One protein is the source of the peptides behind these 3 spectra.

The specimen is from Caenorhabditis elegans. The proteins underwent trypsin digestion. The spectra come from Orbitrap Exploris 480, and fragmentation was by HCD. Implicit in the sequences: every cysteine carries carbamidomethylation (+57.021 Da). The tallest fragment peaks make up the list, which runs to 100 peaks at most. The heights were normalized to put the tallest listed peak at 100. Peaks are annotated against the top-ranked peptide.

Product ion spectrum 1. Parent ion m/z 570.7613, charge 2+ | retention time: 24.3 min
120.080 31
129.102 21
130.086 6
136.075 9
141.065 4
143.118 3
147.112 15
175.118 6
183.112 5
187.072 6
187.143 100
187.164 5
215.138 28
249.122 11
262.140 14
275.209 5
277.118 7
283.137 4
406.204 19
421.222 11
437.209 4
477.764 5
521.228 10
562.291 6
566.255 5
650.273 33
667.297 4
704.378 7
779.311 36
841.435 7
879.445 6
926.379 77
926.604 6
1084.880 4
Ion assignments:
ion	m/z
imm F	120.08
y1	175.12
a2	187.14
b2	215.14
internal FE-CO	249.12
internal FE	277.12
y4	406.20
y5	521.23
y6	650.27
y7	779.31
y8	926.38
Putative IDs: {"TLFEEDGSSR": "very strong, 99%"}

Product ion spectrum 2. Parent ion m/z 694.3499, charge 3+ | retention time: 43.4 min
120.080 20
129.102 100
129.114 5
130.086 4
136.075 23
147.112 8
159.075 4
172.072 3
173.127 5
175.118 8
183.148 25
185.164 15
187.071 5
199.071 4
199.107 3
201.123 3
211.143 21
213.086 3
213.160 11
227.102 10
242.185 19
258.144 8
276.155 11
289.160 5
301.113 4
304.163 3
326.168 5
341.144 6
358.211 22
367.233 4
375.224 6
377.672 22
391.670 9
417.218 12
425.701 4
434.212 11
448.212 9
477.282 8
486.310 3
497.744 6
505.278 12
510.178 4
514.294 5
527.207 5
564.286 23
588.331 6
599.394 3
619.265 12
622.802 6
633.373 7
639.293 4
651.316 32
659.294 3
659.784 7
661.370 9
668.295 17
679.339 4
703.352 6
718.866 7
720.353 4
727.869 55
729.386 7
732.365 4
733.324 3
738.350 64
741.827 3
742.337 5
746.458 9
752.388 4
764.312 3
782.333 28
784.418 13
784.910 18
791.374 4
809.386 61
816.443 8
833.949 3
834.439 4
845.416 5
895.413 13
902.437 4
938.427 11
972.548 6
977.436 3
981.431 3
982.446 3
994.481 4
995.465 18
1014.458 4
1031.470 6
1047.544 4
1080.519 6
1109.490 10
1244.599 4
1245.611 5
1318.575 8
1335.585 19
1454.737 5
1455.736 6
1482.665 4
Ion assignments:
ion	m/z
imm F	120.08
imm R	129.11
y1	175.12
b2	242.19
y2	289.16
internal ENG	301.11
internal PEN	341.14
internal PIF	358.21
y3	417.22
internal PIFF	505.28
internal PENGE	527.21
y4	564.29
b5	599.39
y5	651.32
y12-H2O++	659.29
y12-NH3++	659.78
y12++	668.30
y13-NH3++	733.32
y6	738.35
y13++	741.83
b6	746.46
y7-H2O	791.37
y7	809.39
y8	938.43
b8	972.55
y9-H2O	977.44
y10	1109.49
y12	1335.59
y13	1482.67
Putative IDs: {"IKPIFFPENGEASSFQNR": "very strong, 99%"}

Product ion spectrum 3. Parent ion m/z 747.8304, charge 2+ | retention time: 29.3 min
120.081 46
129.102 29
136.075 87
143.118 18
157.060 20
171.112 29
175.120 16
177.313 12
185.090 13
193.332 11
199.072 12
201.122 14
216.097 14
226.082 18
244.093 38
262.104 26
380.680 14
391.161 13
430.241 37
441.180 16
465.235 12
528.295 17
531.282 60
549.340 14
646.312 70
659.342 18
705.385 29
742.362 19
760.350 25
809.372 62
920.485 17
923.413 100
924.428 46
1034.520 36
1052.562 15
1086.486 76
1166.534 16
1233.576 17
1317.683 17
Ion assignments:
ion	m/z
imm F	120.08
imm Y	136.08
b2-H2O	157.06
y1	175.12
b3-H2O	244.09
b3	262.10
b4-H2O	391.16
y4	430.24
y5	531.28
y6	646.31
y7	809.37
y8	923.41
y9	1086.49
y10	1233.58
Putative IDs: {"SSSFYNYDTPTGR": "very strong, 99%"}

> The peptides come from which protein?
M-phase inducer phosphatase cdc-25.1 (cdc-25.1, O44552).

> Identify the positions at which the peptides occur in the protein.
TLFEEDGSSR (35-44), SSSFYNYDTPTGR (98-110), IKPIFFPENGEASSFQNR (337-354).

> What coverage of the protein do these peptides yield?
In residues: 41 of 604, or 7%.